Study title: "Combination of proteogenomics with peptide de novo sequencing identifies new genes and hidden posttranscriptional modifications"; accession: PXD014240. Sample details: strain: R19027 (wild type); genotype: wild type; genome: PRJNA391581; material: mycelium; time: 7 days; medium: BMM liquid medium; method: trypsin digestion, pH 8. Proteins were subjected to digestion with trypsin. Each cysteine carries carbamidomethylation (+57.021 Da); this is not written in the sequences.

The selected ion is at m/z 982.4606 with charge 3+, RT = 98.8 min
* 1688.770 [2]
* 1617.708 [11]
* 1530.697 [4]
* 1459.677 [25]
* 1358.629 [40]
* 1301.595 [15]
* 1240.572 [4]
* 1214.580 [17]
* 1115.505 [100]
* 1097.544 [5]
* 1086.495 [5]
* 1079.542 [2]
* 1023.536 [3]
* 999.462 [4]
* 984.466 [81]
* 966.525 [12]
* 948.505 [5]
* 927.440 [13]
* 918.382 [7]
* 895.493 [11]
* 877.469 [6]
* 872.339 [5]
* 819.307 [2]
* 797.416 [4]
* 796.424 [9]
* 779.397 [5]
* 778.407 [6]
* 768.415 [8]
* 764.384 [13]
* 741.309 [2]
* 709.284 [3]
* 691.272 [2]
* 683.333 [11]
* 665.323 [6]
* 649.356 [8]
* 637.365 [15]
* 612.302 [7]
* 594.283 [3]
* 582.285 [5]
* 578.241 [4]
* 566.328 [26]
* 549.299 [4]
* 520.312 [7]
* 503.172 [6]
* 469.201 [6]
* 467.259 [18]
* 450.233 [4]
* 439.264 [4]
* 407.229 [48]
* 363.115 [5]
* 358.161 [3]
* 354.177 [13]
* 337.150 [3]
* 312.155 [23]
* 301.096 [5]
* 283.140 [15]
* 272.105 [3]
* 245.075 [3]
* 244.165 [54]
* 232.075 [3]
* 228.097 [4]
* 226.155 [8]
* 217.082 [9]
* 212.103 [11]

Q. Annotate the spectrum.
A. 1115.505 = y9, 984.466 = y8, 244.165 = y2, 407.229 = y3, 1358.629 = y12, 566.328 = int(PNAALV), 1459.677 = y13, 312.155 = b3-H2O, 467.259 = int(PNAAL), 1214.580 = y10, 1301.595 = y11, 283.140 = int(PNA), 927.440 = y7, 764.384 = y6, 354.177 = int(PNAA), 966.525 = b10, 212.103 = int(PN), 895.493 = b9, 683.333 = b7, 217.082 = b2, 796.424 = b8, 649.356 = y5, 226.155 = y2-H2O, 612.302 = b6, 520.312 = y4, 877.469 = b9-H2O, 665.323 = b7-H2O, 778.407 = b8-H2O, 779.397 = b8-NH3, 363.115 = int(AMC), 948.505 = b10-H2O, 1240.572 = b12-NH3, 1530.697 = y14, 232.075 = int(CA), 358.161 = int(DEI), 245.075 = int(DE), 594.283 = b6-H2O, 1079.542 = b11-H2O, 1688.770 = y16

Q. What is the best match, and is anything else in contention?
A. DTLPNAALVAMCASATGSVMGYDEIYPK (99%)

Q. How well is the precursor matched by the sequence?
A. Calculated m/z 982.4625 implies an error of -1.9 ppm.

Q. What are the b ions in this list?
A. b2, b6, b7, b8, b9 and b10.

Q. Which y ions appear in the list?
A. y2, y3, y4, y5, y6, y7, y8, y9, y10, y11, y12, y13, y14 and y16.